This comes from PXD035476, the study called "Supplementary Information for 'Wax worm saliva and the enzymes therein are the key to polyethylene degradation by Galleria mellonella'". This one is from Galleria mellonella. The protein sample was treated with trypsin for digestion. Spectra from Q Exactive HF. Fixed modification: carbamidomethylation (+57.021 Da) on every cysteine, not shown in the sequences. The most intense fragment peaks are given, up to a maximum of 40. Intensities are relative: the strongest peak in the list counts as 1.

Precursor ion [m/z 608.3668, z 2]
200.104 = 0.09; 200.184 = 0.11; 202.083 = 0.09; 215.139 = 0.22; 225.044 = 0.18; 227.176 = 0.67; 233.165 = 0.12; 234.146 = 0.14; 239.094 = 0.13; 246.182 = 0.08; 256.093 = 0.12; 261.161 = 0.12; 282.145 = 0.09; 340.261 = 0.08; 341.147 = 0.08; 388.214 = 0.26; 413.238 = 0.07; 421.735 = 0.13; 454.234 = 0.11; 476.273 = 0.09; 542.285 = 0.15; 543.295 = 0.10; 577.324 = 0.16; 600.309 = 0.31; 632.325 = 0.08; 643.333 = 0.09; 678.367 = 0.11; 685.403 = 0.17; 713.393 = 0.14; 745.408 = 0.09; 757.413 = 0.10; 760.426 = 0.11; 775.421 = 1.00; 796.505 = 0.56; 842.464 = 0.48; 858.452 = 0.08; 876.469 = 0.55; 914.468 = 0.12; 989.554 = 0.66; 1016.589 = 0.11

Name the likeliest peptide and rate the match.
1. LIITPTTLESK (confidence 99%)

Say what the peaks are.
234.146 y_2
476.273 y_4
577.324 y_5
678.367 y_6
775.421 y_7
388.214 y_7²⁺
876.469 y_8
989.554 y_9
227.176 b_2
340.261 b_3
757.413 y_7-H2O
858.452 y_8-H2O
215.139 internal IT
413.238 internal ITPT
542.285 internal PTTLE

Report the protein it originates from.
Beta-1,3-glucan-binding protein 1 (bgrp1, Q0E666), residues 224 to 234 (not unique: other genes encoding it, 1).

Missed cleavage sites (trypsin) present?
None.

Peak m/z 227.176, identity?
Identity of m/z 227.176: b_2 - the first 2 residues (LI), charge 1+.